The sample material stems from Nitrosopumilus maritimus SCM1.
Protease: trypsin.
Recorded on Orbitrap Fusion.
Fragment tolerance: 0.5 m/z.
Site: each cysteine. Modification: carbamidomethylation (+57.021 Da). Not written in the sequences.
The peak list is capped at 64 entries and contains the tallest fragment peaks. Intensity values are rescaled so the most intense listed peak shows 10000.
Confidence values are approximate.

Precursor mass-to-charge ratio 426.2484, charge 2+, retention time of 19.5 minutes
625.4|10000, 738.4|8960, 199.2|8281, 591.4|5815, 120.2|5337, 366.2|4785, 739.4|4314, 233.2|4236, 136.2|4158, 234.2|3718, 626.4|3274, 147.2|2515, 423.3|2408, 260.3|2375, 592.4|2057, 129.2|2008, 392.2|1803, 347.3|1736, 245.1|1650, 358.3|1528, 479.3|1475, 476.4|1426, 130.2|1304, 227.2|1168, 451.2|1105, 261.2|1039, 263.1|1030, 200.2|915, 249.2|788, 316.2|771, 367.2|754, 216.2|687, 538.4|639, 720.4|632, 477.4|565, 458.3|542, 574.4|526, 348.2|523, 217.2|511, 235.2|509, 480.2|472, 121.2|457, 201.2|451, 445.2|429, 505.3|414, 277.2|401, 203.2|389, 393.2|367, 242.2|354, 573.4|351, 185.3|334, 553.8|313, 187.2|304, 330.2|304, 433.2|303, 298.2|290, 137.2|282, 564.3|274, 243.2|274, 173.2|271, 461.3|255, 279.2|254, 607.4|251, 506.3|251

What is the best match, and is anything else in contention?
IISDYLK
Est. probability: 99%
Other contenders: none in contention

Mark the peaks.
147.2 y1+, 260.3 y2+, 423.3 y3+, 538.4 y4+, 625.4 y5+, 738.4 y6+, 227.2 b2+, 592.4 b5+, 129.2 y1-H2O+, 242.2 y2-H2O+, 607.4 y5-H2O+, 720.4 y6-H2O+, 574.4 b5-H2O+, 199.2 a2+, 564.3 a5+, 136.2 imm. Y, 626.4 y5+ M+1, 739.4 y6+ M+1

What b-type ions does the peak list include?
b2 and b5.

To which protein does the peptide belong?
ParB-like partition protein (Nmar_1331, A9A2I8), residues 259 to 265.

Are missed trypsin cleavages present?
No, none.

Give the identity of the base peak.
The m/z 625.4 peak is y5+, meaning the last 5 residues (SDYLK), charge 1+.